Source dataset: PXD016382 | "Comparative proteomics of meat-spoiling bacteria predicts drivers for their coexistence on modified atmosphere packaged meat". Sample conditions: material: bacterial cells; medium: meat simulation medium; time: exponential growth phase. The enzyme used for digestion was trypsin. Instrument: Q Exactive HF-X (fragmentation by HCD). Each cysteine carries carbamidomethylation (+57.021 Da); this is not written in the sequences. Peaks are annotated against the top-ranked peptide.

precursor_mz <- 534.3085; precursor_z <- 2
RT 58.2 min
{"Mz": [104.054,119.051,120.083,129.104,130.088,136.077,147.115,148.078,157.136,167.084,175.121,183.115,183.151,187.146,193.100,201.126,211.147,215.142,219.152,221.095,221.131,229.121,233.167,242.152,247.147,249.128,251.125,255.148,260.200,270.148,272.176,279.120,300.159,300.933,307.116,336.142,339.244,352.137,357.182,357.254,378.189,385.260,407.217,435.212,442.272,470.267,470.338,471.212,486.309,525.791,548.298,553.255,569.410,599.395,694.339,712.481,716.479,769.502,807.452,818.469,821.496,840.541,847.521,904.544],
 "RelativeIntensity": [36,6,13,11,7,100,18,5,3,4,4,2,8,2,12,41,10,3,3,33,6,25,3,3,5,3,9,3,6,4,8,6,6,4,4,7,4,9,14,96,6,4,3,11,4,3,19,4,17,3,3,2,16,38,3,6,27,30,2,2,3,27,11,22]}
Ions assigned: y_1 (147.115), y_2 (260.200), y_3 (357.254), y_4 (470.338), y_5 (569.410), y_6 (716.479), y_7 (847.521), y_8 (904.544), b_2 (221.095), b_3 (352.137), y_1-H2O (129.104), y_1-NH3 (130.088), y_3-H2O (339.244), a_2 (193.100), parent-NH3²⁺ (525.791), int IP-CO (183.151), int IP (211.147), int FV-CO (219.152), int FV (247.147), int MF-CO (251.125), int MF (279.120), int GMF (336.142), int MFV (378.189), int GMFV (435.212), imm(M) (104.054), imm(F) (120.083), imm(Y) (136.077)
Candidate: YGMFVIPLK
ID confidence: firm
Modifications: none; Cleavages seen: 8 of 8; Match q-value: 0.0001; From protein: DegV family protein (RAK27_07630, A0AAW9K2K2); Precursor neutral mass: 1066.602 Da; Order taken from the database: none
Apparently also in the isolation window: DLAGILTIPR (2+, m/z 534.83): y_1 (175.121), b_2 (229.121), y_2 (272.176), b_3 (300.159), b_4 (357.182), y_3 (385.260), b_5 (470.267), y_4 (486.309), y_5 (599.395), y_6 (712.481), y_7 (769.502), y_8 (840.541)